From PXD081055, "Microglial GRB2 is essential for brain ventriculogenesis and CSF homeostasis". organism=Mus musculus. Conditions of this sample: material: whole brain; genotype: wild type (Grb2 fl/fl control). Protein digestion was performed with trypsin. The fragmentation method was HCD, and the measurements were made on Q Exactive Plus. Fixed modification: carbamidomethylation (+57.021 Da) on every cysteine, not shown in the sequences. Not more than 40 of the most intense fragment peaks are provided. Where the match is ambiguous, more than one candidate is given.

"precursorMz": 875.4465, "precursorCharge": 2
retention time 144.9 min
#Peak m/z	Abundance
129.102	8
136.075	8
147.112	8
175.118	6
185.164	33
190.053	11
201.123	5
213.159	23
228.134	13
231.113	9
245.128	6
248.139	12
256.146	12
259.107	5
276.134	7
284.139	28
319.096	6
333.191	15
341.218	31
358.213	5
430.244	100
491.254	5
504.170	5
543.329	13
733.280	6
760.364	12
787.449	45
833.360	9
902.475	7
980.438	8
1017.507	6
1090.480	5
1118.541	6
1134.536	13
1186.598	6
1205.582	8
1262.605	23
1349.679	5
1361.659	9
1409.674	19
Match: IVQFGSTDDPFLPWK
Probability correct: 99%
Next best: n/a
Mods: none
Formula: C84H120N18O23
Precursor mass error: +0.6 ppm
Matched intensity: 79%
Bonds covered: 12 of 14
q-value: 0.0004
Species: Mus musculus
Peak identities: 430.244: y3, 787.449: y6, 185.164: a2, 341.218: b3, 284.139: int PW, 213.159: b2, 1262.605: y11, 1409.674: y12, 333.191: y2, 543.329: y4, 228.134: int VQ, 256.146: int PW-CO, 760.364: y13-H2O++, 248.139: int QF-CO, 147.112: y1, 1205.582: y10, 129.102: y1-H2O, 902.475: y7, 276.134: int QF, 1118.541: y9, 1017.507: y8, 245.128: int PF, 358.213: int PFL